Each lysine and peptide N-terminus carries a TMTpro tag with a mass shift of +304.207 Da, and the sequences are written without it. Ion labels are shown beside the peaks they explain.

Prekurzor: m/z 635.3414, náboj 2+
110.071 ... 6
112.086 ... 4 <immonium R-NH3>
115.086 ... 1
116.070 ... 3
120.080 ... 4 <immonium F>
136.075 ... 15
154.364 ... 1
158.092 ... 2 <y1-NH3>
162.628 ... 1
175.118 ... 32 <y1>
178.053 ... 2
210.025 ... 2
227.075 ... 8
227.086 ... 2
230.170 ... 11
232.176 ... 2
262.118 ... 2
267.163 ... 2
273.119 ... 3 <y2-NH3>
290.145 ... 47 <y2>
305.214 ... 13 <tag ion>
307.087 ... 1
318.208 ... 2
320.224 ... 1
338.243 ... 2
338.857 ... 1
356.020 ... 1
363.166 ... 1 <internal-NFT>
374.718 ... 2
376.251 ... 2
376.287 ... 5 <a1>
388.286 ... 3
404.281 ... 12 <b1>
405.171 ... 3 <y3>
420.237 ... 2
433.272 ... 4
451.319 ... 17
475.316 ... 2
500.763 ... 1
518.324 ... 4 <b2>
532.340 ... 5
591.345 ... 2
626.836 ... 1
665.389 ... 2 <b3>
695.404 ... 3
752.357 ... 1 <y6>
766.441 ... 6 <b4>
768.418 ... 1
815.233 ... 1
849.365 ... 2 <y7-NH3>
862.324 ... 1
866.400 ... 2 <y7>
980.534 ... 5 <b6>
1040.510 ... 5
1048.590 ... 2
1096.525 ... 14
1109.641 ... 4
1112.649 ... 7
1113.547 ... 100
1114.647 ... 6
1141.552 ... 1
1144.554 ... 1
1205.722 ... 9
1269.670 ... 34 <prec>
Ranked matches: {"VNFTVDDR": "near certain"}
Modified residues: only the fixed ones
Error: -0.2 ppm
Cleavages seen: 7 of 7
Stretches of unproven order: none

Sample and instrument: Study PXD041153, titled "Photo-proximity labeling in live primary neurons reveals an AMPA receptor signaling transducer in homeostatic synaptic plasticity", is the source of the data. Sample conditions: organism: Rattus norvegicus; material: primary neurons. Proteolysis was carried out with trypsin. Mass spectrometer used: Orbitrap Exploris 480. These are deconvoluted peaks, so an ion of higher charge, the precursor included, can appear at its 1+ m/z.